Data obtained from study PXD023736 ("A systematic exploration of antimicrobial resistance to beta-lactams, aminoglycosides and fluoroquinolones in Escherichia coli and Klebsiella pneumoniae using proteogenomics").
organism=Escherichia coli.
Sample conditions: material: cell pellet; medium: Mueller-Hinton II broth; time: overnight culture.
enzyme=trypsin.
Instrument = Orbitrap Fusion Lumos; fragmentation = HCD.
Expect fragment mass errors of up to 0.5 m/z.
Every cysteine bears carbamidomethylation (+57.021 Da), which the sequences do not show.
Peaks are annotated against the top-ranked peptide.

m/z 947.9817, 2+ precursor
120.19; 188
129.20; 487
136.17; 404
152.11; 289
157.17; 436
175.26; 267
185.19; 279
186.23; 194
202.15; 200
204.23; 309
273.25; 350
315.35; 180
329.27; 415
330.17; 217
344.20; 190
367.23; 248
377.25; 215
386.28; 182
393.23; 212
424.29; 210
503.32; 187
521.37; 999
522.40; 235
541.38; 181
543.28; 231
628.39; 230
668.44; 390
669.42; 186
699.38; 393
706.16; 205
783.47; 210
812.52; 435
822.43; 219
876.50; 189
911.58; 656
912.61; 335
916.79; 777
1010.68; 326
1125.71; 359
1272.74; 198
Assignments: 204.23 y2, 367.23 y3, 424.29 y4, 521.37 y5, 668.44 y6, 783.47 y7, 911.58 y8, 706.16 y13(2+), 812.52 y16(2+), 185.19 b2, 329.27 b4, 386.28 b5, 129.20 y1-H2O, 503.32 y5-H2O, 157.17 a2, 120.19 imm(F), 136.17 imm(Y), 522.40 y5 iso1, 669.42 y6 iso1, 912.61 y8 iso1
Best hit: ALSGGVGAEELKDFPGYGK (99%)
PTMs: none | Molecular formula: C85H131N21O28 | Monoisotopic mass: 1893.9472 Da | Error: +0.8 ppm | Bond coverage: 12 of 18 | Order not shown by the fragments: A1-L2, G7-L11, G18-K19